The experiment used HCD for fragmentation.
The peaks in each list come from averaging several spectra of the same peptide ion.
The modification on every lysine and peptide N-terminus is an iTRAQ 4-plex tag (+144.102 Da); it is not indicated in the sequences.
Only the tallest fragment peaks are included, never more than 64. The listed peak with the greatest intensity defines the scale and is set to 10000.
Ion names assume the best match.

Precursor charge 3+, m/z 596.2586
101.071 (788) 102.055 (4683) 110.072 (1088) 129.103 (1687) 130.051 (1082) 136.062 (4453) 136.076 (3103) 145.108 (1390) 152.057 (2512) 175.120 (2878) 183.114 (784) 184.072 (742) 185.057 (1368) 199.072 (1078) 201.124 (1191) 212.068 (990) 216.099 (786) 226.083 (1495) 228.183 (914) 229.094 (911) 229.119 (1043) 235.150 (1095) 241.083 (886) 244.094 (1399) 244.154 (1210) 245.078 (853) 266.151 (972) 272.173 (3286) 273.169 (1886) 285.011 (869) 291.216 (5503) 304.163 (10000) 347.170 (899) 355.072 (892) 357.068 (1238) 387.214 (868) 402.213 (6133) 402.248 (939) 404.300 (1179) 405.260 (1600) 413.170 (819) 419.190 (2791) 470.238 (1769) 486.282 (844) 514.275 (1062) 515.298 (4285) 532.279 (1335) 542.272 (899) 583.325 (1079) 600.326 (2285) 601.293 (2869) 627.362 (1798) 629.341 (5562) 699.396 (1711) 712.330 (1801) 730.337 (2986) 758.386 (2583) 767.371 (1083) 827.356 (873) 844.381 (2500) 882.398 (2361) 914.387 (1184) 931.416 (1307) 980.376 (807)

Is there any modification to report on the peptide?
Yes. The peptide carries the following: phosphorylation on S9.

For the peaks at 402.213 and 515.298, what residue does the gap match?
Peak-to-peak difference 113.085; matches leucine or isoleucine (L/I), residue mass 113.084.

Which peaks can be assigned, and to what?
175.120: y1 +R | 304.163: y2 +E | 419.190: y3 +D | 532.279: y4 +L | 273.169: b1 +Q | 402.213: b2 +E | 515.298: b3 +I | 629.341: b4 +N | 758.386: b5 +E | 601.293: y5-H3PO4 | 730.337: y6-H3PO4 | 844.381: y7-H3PO4 | 931.416: y8-H3PO4 | 101.071: immonium Q | 102.055: immonium E | 145.108: whole tag

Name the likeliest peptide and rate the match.
QEINESNES(ph)LDER
Posterior probability: 0.99
Next best: none found